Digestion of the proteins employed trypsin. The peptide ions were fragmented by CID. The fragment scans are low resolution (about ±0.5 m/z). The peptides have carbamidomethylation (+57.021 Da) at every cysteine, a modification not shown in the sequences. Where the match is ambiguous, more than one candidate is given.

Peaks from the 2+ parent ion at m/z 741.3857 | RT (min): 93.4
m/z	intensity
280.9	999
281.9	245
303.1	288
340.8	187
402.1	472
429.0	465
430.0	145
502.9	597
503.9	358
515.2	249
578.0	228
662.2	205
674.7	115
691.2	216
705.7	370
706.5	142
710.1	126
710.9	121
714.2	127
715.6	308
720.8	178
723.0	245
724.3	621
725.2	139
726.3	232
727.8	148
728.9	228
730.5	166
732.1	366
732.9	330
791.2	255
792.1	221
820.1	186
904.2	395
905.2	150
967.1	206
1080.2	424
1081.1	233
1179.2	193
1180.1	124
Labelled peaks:
| m/z | ion |
|---|---|
| 303.1 | y2 |
| 402.1 | y3 |
| 515.2 | y4 |
| 578.0 | b5 |
| 662.2 | y5 |
| 691.2 | b6 |
| 732.1 | precursor-18^2+ |
| 791.2 | y6 |
| 820.1 | b7 |
| 904.2 | y7 |
| 905.2 | y7 isotope |
| 967.1 | b8 |
| 1080.2 | b9 |
| 1081.1 | b9 isotope |
| 1179.2 | b10 |
| 1180.1 | b10 isotope |
Sequence: DYADILEFLVQR [confident]
Mods: none
Error: +0.4 ppm
Matched intensity: 38%
Residues the ladder does not order: D1-I5, Q11-R12